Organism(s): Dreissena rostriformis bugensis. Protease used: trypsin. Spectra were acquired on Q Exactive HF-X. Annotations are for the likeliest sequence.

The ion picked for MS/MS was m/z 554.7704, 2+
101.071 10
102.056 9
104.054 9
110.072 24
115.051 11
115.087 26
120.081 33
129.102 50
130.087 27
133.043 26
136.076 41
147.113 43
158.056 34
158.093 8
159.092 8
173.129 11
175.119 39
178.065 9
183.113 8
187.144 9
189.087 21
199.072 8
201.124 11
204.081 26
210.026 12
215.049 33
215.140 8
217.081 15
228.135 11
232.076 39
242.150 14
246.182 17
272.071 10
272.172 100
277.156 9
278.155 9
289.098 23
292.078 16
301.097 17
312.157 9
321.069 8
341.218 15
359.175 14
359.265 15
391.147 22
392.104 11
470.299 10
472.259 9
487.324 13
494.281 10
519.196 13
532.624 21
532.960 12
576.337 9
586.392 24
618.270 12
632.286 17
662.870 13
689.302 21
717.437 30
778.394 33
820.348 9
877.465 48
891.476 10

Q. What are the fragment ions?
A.
* 101.07 = Imm-Q
* 104.05 = Imm-M
* 129.10 = y1-18
* 130.09 = y1-17
* 133.04 = Imm-C(cam)
* 147.11 = y1
* 204.08 = a2
* 232.08 = b2
* 246.18 = y2
* 341.22 = VQL internal
* 359.18 = MVQ internal
* 359.27 = y3
* 391.15 = C[Carbamidomethyl]MV internal
* 392.10 = b3
* 470.30 = y4-17
* 472.26 = MVQL internal
* 487.32 = y4
* 586.39 = y5
* 717.44 = y6
* 877.47 = y7

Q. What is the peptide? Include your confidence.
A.
- AC[Carbamidomethyl]C[Carbamidomethyl]MVQLVK	0.99

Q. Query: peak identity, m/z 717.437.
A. The annotation at m/z 717.437 is y6, which stands for the last 6 residues (MVQLVK), charge 1+.